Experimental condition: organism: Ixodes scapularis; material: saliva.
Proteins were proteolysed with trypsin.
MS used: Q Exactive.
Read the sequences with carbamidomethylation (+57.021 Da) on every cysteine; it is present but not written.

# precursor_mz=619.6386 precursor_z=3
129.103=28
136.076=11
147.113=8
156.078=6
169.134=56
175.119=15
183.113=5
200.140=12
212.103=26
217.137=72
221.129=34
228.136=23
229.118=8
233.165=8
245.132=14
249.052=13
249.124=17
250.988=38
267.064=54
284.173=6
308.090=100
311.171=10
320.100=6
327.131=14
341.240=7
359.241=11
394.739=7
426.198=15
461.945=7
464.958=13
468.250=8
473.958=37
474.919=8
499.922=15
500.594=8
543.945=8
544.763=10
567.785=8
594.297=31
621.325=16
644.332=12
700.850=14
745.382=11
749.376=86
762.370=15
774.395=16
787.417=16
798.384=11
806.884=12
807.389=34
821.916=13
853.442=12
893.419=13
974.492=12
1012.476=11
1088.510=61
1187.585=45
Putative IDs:
#1 IMDPNVVGQEHYDIAR (0.99)
Mods: none
Chemical formula: C80H125N23O26S
Theoretical neutral mass: 1855.8887 Da
Precursor error: +2.8 ppm
Share of listed intensity explained: 39%
Bond coverage: 8 of 15
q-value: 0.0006
Source protein: ATP synthase subunit beta (IscW_ISCW012509, B7QE46)
Protein's organism: Ixodes scapularis
Neutral mass: 1855.894 Da
Residues the ladder does not order: I1-M2, N5-V6, G8-E10, H11-D13, I14-A15
Matched peaks: imm Y = 136.076; y1 = 175.119; a2 = 217.137; b2 = 245.132; int. PNV = 311.171; int. DPN = 327.131; y3 = 359.241; int. DPNV = 426.198; y13+++ = 499.922; y9++ = 544.763; y10++ = 594.297; y12++ = 700.850; y13++ = 749.376; y6 = 774.395; y14-NH3++ = 798.384; y14++ = 806.884; y9 = 1088.510; y10 = 1187.585